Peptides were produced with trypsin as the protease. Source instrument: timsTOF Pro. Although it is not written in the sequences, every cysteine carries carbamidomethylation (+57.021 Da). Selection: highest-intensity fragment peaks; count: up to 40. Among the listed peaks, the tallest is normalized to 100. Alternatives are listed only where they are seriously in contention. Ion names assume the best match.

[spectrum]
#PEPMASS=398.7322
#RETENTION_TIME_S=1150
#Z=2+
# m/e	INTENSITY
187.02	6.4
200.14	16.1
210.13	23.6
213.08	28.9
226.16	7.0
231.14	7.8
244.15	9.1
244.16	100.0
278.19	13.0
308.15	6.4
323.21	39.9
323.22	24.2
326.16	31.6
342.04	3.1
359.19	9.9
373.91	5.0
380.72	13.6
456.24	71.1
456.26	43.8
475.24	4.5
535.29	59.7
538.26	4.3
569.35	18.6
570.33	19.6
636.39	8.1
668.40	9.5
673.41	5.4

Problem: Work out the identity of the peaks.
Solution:
y2+ +PK	244.16
y3+ +D	359.19
y4+ +P	456.24
y6+ +VL	668.40
b3-H2O+	323.21
b5-H2O+	535.29
a2+	200.14

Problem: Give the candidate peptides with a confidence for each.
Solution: QVLPDPK
How sure: confident